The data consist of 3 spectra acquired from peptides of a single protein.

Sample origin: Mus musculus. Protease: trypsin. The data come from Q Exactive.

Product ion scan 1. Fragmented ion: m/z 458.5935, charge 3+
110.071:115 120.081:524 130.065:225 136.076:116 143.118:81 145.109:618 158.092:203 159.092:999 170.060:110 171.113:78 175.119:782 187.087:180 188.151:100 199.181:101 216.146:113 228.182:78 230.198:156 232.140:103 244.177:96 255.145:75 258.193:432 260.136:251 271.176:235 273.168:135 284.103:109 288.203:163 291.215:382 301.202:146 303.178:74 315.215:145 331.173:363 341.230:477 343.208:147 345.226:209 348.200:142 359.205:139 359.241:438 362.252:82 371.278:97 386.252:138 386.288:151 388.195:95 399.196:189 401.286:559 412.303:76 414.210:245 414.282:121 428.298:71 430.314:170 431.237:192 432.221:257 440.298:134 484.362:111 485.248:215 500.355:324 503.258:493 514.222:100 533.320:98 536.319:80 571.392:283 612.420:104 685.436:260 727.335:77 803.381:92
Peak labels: 143.118 int. AV-CO; 145.109 tag ion; 158.092 y(1)-NH3; 159.092 immonium W; 171.113 int. AV; 175.119 y(1); 188.151 a(1); 216.146 b(1); 271.176 y(2)-NH3; 288.203 y(2); 303.178 a(2); 331.173 b(2); 401.286 y(3); 414.210 b(3)-H2O; 432.221 b(3); 485.248 b(4)-H2O; 500.355 y(4); 503.258 b(4); 571.392 y(5); 685.436 y(6); 803.381 b(6)
Sequence: (itraq4)-ADTAWNAVLLR
Certainty: very strong

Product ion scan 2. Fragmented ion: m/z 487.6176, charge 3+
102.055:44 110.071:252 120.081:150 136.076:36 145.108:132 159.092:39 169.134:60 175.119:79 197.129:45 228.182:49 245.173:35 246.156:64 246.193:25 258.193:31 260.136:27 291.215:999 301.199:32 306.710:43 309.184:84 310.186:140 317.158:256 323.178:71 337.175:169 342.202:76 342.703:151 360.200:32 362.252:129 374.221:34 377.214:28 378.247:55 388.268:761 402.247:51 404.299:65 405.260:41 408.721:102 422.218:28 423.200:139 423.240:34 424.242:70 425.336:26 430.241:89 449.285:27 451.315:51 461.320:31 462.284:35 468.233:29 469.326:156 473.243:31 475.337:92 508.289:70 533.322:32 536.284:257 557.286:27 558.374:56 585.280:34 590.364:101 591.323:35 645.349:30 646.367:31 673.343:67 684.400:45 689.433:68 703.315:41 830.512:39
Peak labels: 110.071 immonium H; 136.076 immonium Y; 145.108 tag ion; 260.136 b(1); 291.215 y(1); 337.175 b(4)++; 362.252 y(2); 423.200 b(2); 449.285 int. IHVV; 475.337 y(3); 508.289 a(3); 536.284 b(3); 590.364 y(4); 645.349 a(4); 673.343 b(4); 689.433 y(5)
Sequence: (itraq4)-DYIHVVDLAK(itraq4)
Certainty: very strong

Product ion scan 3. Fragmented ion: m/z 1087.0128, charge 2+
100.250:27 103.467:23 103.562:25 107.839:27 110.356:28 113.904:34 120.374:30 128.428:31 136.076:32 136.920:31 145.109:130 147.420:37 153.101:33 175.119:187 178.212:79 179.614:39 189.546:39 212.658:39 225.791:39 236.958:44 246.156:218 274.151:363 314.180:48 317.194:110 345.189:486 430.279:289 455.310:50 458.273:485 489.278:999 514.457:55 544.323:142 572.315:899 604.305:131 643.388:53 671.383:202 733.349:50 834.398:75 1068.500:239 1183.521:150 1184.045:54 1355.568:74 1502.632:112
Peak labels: 136.076 immonium Y; 145.109 tag ion; 175.119 y(1); 246.156 a(1); 274.151 b(1); 314.180 y(3)-NH3; 317.194 a(2); 345.189 b(2); 430.279 a(3); 458.273 b(3); 489.278 y(5); 544.323 a(4); 572.315 b(4); 604.305 y(6); 643.388 a(5); 671.383 b(5); 733.349 y(7); 834.398 y(8); 1068.500 y(10); 1183.521 y(11); 1355.568 y(13); 1502.632 y(14)
Sequence: (itraq4)-EALNVFGDDYATEDGTGVR
Certainty: very strong

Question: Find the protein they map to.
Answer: UDP-glucose 4-epimerase (Gale, Q8R059).

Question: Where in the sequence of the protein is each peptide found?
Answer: ADTAWNAVLLR (173-183), EALNVFGDDYATEDGTGVR (220-238), DYIHVVDLAK (239-248).

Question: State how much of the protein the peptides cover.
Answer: Covered residues: 40/347 (12%).